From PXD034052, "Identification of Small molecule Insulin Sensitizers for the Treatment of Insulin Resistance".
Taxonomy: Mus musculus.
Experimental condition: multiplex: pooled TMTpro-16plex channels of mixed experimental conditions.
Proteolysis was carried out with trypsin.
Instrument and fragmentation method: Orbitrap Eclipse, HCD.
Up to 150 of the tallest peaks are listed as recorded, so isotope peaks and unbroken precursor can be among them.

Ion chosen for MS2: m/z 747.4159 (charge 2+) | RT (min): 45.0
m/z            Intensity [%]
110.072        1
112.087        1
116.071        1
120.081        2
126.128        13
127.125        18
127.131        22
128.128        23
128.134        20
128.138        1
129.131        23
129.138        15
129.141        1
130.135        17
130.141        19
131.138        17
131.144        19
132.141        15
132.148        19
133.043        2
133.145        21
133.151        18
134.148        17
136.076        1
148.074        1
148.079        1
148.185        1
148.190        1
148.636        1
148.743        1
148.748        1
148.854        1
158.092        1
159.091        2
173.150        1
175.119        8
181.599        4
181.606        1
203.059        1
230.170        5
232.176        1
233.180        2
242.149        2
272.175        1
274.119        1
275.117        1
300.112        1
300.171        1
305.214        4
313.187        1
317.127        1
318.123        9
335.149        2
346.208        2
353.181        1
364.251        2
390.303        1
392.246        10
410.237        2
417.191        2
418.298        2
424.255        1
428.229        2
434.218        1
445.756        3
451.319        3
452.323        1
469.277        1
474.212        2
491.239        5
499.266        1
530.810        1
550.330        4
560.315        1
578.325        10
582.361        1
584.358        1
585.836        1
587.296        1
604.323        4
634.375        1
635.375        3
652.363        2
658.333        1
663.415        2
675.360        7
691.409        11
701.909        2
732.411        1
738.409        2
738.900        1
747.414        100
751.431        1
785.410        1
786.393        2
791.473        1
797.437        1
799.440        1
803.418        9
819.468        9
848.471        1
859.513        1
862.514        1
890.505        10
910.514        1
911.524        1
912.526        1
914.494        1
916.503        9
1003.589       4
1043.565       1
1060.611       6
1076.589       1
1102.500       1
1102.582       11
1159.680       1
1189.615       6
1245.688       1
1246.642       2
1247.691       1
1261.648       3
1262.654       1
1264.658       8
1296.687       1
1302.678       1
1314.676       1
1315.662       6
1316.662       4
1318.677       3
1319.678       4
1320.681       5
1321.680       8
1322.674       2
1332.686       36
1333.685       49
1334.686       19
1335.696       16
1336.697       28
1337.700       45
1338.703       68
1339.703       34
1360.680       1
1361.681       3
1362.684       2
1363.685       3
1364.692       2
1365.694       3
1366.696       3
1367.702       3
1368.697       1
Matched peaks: 175.12 y1+ +R, 335.15 y2+ +C[Carbamidomethyl], 434.22 y3+ +V, 491.24 y4+ +G, 604.32 y5+ +L, 675.36 y6+ +A, 803.42 y7+ +Q, 916.50 y8+ +I, 1102.58 y9+ +W, 392.25 b1+ +[TMTpro]-S, 578.33 b2+ +W, 691.41 b3+ +I, 819.47 b4+ +Q, 890.51 b5+ +A, 1003.59 b6+ +L, 1060.61 b7+ +G, 1159.68 b8+ +V, 158.09 y1-NH3+, 318.12 y2-NH3+, 417.19 y3-NH3+, 474.21 y4-NH3+, 587.30 y5-NH3+, 658.33 y6-NH3+, 786.39 y7-NH3+, 560.32 b2-H2O+, 1302.68 b9-NH3+, 364.25 a1+, 550.33 a2+, 663.42 a3+, 791.47 a4+, 862.51 a5+, 738.41 prec-H2O++, 738.90 prec-NH3++, 747.41 prec++, 242.15 internal-ALG, 313.19 internal-IQA, 317.13 internal-GVC[Carbamidomethyl], 428.23 internal-WIQ, 499.27 internal-WIQA, 112.09 immonium R-NH3, 133.04 immonium C(cam), 159.09 immonium W, 305.21 whole tag, 126.13 reporter ion, 127.13 reporter ion, 127.13 reporter ion, 128.13 reporter ion, 128.13 reporter ion, 128.14 reporter ion, 129.13 reporter ion, 129.14 reporter ion, 129.14 reporter ion, 130.14 reporter ion, 130.14 reporter ion, 131.14 reporter ion, 131.14 reporter ion, 132.14 reporter ion, 132.15 reporter ion, 133.15 reporter ion, 133.15 reporter ion, 134.15 reporter ion
Call: [TMTpro]-SWIQALGVC[Carbamidomethyl]R
Match probability: 99%
Calculated monoisotopic mass: 1492.8145 Da
Error: +1.8 ppm
Share of listed intensity explained: 56%
Cleavages seen: 9 of 9
Source protein: C-type mannose receptor 2 (Mrc2, Q64449)
Position in protein: 695-704
Taxon: Mus musculus
Order not fixed by the main ion series: none